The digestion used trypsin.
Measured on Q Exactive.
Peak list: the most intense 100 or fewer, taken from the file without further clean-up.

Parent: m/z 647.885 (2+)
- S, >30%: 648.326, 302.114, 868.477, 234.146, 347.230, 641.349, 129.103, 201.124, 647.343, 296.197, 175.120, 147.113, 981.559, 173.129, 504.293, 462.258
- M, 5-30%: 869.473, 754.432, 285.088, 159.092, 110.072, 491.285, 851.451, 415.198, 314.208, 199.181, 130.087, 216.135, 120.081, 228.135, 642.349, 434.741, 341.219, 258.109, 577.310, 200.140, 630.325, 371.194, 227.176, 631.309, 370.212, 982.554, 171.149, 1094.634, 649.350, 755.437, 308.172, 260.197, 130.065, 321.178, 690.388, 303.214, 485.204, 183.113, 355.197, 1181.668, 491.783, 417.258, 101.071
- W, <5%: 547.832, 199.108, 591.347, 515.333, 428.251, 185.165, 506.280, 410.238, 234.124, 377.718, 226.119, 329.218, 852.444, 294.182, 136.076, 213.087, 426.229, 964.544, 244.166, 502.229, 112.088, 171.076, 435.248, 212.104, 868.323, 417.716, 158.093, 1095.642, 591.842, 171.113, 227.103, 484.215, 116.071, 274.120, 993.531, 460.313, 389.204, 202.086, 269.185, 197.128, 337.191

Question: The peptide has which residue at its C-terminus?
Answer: Arginine [R].

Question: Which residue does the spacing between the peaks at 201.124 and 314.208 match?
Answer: The distance between the peaks is 113.084, which fits the residue mass of leucine or isoleucine (L/I), 113.084.

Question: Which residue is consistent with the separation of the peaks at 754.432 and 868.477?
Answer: They sit 114.045 apart, and that matches asparagine (N) (residue mass 114.043).

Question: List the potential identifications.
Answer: ISIINIHSNKR
ID confidence: very strong, 99%

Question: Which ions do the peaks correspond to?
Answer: 868.48 y7 | 641.35 y5 | 201.12 b2 | 296.20 b3-H2O | 175.12 y1 | 981.56 y8 | 173.13 a2 | 504.29 y4 | 869.47 y7 iso1 | 754.43 y6 | 110.07 Imm-H | 491.29 y8^2 | 851.45 y7-NH3 | 314.21 b3 | 199.18 II-CO internal | 228.14 IN internal | 642.35 y5 iso1 | 434.74 y7^2 | 341.22 IIN internal | 200.14 IN-CO internal | 227.18 II internal | 982.55 y8 iso1 | 1094.63 y9 | 755.44 y6 iso1 | 321.18 y5^2 | 303.21 y2 | 183.11 b2-H2O | 1181.67 y10 | 491.78 y8^2 iso1 | 417.26 y3 | 547.83 y9^2 | 591.35 y10^2 | 428.25 SIIN internal | 377.72 y6^2 | 426.23 y7-NH3^2 | 964.54 y8-NH3 | 112.09 Imm-R-NH3 | 158.09 y1-NH3 | 1095.64 y9 iso1

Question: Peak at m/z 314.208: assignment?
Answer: That's b3 at m/z 314.208, in other words the first 3 residues (ISI), charge 1+.